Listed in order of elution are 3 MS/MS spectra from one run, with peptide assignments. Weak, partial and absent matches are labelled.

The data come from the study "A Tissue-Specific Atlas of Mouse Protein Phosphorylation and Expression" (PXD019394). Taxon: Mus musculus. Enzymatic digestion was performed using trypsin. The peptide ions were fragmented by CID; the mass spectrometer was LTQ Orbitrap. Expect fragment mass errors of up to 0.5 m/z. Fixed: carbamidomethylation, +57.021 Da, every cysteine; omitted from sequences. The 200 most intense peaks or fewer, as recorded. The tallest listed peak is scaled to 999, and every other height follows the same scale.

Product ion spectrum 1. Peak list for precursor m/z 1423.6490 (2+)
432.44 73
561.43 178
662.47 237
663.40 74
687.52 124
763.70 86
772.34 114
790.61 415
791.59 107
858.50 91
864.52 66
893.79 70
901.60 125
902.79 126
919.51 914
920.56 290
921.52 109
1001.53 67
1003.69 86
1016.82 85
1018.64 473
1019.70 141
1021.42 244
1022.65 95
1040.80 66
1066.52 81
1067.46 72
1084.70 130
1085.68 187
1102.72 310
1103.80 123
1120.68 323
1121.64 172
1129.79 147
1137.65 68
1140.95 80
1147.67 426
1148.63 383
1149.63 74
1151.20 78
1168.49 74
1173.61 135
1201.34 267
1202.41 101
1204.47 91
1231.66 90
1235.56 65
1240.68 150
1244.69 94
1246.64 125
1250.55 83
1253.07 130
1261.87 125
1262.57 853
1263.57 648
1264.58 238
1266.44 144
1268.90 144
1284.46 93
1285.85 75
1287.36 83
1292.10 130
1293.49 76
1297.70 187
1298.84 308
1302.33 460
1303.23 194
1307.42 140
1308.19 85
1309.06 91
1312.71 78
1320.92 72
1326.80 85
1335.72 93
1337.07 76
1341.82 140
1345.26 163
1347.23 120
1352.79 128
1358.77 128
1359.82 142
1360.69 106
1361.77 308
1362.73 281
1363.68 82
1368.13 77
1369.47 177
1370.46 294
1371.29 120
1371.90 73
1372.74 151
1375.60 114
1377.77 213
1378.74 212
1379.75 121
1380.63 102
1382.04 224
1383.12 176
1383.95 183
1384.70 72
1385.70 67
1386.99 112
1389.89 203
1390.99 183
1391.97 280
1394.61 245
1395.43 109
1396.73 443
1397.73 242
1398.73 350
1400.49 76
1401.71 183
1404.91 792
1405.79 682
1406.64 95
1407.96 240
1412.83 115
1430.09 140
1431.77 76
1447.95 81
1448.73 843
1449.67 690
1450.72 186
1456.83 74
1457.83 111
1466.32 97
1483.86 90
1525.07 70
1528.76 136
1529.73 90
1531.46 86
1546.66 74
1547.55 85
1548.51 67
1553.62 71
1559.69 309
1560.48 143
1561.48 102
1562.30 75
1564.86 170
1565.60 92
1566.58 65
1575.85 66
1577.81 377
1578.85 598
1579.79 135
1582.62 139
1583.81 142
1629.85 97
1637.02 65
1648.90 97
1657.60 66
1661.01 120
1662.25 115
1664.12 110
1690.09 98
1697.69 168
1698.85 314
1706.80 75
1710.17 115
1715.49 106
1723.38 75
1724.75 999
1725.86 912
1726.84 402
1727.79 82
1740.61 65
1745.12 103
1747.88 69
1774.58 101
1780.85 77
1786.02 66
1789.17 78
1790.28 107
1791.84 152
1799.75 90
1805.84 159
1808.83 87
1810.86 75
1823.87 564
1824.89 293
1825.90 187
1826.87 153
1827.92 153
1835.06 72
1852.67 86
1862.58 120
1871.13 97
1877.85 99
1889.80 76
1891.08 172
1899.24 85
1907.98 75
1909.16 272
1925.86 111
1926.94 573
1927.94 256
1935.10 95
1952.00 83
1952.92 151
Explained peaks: 432.44 [y4]; 561.43 [y5 +E]; 662.47 [y6 +T]; 790.61 [y7 +Q]; 919.51 [y8 +E]; 1018.64 [y9 +V]; 1147.67 [y10 +E]; 1262.57 [y11 +D]; 1361.77 [y12 +V]; 1448.73 [y13 +S]; 1577.81 [y14 +E]; 1724.75 [y15 +F]; 1823.87 [y16 +V]; 1952.00 [y17 +Q]; 1201.34 [y22 2+]; 1302.33 [y24 2+ +SD]; 1021.42 [b10]; 1120.68 [b11 +V]; 1396.73 [b13 +FE]; 1483.86 [b14 +S]; 1925.86 [b18]; 1001.53 [y9-NH3]; 1431.77 [y13-NH3]; 1706.80 [y15-H2O]; 687.52 [b7-H2O]; 1102.72 [b11-H2O]; 1250.55 [b12-NH3]; 1564.86 [b15-H2O]; 1808.83 [b17-H2O]; 1907.98 [b18-H2O]; 663.40 [y6 iso1]; 791.59 [y7 iso1]; 920.56 [y8 iso1]; 1019.70 [y9 iso1]; 1103.80 [b11-H2O iso1]; 1121.64 [b11 iso1]; 1148.63 [y10 iso1]; 1263.57 [y11 iso1]; 1362.73 [y12 iso1]; 1397.73 [b13 iso1]; 1449.67 [y13 iso1]; 1725.86 [y15 iso1]; 1824.89 [y16 iso1]
Ranking:
  LQSDSSSSTQVFESVDEVEQTEAEGR isolated at M+2 (95%)
Chemical formula: C115H182N32O52
Order not fixed by the main ion series: L1-Q2, S3-D4, S5-T9, A23-R26

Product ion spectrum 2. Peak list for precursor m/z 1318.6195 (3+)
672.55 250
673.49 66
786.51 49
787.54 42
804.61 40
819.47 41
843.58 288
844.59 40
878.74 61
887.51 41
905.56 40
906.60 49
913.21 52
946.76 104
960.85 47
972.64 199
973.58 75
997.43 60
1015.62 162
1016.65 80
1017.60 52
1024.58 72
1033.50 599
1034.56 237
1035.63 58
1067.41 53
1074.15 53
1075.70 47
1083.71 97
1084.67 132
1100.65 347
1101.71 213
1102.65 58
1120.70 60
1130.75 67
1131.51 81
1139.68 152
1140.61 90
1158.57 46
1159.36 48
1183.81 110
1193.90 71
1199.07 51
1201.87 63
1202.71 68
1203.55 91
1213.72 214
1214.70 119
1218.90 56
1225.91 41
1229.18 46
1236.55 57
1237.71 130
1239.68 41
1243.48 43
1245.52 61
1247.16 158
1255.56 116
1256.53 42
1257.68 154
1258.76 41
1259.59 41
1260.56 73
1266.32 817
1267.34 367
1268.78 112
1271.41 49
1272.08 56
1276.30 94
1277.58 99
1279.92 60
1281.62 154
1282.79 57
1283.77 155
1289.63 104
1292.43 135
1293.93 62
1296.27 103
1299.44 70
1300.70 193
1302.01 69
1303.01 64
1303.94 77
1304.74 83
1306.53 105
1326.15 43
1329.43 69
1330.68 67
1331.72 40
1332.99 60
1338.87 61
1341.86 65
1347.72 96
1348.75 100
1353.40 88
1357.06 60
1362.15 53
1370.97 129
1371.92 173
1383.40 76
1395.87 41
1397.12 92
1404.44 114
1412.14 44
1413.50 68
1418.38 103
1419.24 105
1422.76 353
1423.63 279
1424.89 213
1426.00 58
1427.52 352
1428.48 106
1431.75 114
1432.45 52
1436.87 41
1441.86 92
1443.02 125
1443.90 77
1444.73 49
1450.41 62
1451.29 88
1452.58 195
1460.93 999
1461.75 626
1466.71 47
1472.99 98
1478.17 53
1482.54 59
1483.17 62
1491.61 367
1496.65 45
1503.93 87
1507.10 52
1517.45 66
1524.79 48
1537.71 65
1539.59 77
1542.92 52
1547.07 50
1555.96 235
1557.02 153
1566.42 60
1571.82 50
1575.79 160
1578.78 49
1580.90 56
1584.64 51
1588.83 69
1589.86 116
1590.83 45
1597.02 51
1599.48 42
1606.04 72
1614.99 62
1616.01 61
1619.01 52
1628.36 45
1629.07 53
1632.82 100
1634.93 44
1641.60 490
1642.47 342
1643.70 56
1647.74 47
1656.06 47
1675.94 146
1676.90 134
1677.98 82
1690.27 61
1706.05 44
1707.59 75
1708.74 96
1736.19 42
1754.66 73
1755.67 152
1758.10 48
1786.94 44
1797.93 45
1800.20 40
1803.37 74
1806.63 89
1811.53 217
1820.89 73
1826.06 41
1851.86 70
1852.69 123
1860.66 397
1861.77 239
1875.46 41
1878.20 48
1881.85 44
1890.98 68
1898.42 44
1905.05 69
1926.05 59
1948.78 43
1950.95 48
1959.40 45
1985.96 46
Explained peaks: 672.55 [y6]; 843.58 [y8 +GN]; 972.64 [y9 +E]; 1100.65 [y10 +Q]; 1213.72 [y11 +I]; 1441.86 [y13 +LD]; 1588.83 [y14 +F]; 1675.94 [y15 +S]; 1266.32 [y23 2+]; 1347.72 [y24 2+ +Y]; 1460.93 [y26 2+ +PE]; 1641.60 [y29 2+ +MTQ[Deamidated]]; 905.56 [b8]; 1131.51 [b10 +Q[Deamidated]P]; 1260.56 [b11 +E]; 1950.95 [b17]; 1183.81 [b21 2+]; 1427.52 [b25 2+]; 1491.61 [b26 2+ +Q]; 1811.53 [b32 2+]; 1860.66 [b33 2+ +V]; 887.51 [b8-H2O]; 1304.74 [b23-H2O 2+]; 1575.79 [y28 2+ or b28-H2O 2+]; 844.59 [y8 iso1]; 973.58 [y9 iso1]; 1101.71 [y10 iso1]; 1214.70 [y11 iso1]; 1676.90 [y15 iso1]
Ranking:
  SSIHTFMTQ[Deamidated]PEYPADDELSQSFLDIQEGNPELVSK (35%)
  SSIHTFMTQPEYPADDELSQSFLDIQEGNPELVSK isolated at M+1 (25%)
  SSIHTFMTQPEYPADDELSQ[Deamidated]SFLDIQEGNPELVSK (15%)

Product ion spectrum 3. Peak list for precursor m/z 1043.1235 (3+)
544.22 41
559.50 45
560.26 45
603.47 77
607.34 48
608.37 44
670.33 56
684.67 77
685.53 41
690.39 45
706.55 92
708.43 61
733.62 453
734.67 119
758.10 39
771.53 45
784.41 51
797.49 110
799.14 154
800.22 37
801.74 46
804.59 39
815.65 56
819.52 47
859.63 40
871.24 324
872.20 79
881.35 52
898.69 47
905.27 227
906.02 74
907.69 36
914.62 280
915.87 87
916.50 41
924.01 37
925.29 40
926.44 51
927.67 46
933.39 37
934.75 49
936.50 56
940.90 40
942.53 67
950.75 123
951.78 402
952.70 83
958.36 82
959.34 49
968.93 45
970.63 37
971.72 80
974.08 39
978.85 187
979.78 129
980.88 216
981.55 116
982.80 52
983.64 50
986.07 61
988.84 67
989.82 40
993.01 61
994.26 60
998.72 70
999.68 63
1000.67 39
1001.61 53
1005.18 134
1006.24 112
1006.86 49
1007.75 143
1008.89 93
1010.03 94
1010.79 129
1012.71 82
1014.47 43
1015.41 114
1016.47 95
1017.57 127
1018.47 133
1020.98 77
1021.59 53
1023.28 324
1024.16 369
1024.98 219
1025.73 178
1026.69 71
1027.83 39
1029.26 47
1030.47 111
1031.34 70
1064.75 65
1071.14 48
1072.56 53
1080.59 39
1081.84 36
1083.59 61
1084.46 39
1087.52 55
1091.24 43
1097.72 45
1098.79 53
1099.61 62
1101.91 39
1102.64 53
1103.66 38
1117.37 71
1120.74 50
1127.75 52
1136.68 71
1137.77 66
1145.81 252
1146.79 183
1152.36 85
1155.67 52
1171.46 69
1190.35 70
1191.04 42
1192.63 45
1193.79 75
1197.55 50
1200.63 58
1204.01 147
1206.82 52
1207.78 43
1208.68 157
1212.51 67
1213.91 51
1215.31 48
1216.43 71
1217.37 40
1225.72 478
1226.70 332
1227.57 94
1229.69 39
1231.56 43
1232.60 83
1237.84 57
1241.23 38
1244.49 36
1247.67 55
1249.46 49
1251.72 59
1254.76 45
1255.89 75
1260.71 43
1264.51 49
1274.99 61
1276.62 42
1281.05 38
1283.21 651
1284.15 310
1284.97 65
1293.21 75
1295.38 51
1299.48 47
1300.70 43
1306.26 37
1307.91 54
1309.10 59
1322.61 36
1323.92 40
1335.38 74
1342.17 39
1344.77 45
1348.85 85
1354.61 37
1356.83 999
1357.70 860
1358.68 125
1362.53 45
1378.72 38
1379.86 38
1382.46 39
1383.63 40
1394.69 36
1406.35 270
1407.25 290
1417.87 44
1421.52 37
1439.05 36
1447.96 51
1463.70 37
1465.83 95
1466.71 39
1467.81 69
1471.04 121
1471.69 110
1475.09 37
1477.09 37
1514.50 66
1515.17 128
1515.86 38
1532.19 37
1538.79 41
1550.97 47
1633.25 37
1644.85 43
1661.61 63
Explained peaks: 607.34 [y5]; 1465.83 [y12]; 733.62 [y12 2+]; 799.14 [y13 2+ +M]; 871.24 [y15 2+ +GS]; 914.62 [y16 2+ +S]; 978.85 [y17 2+ +E]; 1145.81 [y19 2+ +WF]; 1225.72 [y20 2+ +C]; 1283.21 [y21 2+ +D]; 1356.83 [y22 2+ +F]; 1406.35 [y23 2+ +V]; 1471.04 [y24 2+ +E]; 980.88 [y24 3+]; 1010.03 [y25 3+ +S]; 1023.28 [b8]; 1299.48 [b10 +FE]; 1661.61 [b14]; 1466.71 [y12 iso1]
Ranking:
  VSEVFDCWFESGSMPYAQVHYPFESK isolated at M+1 (85%)
Chemical formula: C144H196N32O43S2
Order not fixed by the main ion series: G12-S13, P15-Y21, P22-K26